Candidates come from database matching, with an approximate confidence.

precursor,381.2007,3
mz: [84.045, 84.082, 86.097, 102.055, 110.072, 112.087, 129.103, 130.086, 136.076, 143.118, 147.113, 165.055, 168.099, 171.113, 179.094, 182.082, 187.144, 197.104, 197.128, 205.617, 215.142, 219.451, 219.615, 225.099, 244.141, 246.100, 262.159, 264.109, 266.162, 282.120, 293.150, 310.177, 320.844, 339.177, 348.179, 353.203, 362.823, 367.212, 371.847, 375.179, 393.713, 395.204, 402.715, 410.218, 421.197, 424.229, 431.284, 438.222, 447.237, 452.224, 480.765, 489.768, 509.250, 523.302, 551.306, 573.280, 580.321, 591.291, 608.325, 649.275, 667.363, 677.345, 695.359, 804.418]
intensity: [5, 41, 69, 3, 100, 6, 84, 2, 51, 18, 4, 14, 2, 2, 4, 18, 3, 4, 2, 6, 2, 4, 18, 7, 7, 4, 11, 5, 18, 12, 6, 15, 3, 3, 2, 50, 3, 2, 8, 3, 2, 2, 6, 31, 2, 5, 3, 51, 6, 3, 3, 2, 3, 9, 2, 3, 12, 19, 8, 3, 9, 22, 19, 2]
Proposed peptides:
1. RSHGLGSHKY (confident)
Mods: none
Molecular formula: C49H76N18O14
Monoisotopic mass: 1140.5788 Da
Error: +1.3 ppm
Intensity explained: 74%
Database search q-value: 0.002
Protein match: UV-stimulated scaffold protein A (UVSSA, Q2YD98)
Position in protein: 294-303
Observed mass: 1140.580 Da
Peak identities: 84.082 = imm(K-NH3), 86.097 = imm(L/I), 110.072 = imm(H), 112.087 = imm(R-NH3), 136.076 = imm(Y), 143.118 = internal GL-CO, 171.113 = internal GL, 182.082 = y1, 197.104 = internal SH-CO, 219.615 = b4 2+, 225.099 = internal SH, 244.141 = b2, 264.109 = internal SHG-H2O, 266.162 = internal HK, 282.120 = internal SHG, 293.150 = y2-NH3, 310.177 = y2, 339.177 = b7-H2O 2+, 353.203 = a3, 395.204 = internal SHGL, 410.218 = internal GSHK, 421.197 = b4-NH3, 438.222 = b4, 447.237 = y3, 480.765 = b9 2+, 551.306 = b5, 573.280 = y5-H2O, 591.291 = y5, 608.325 = b6, 667.363 = a7, 677.345 = b7-H2O, 695.359 = b7

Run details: The specimen is from Homo sapiens. Sample details: extract: MHC class I immunoprecipitated peptides. Proteolytic digestion was not part of the sample preparation. Analysis was carried out on orbitrap.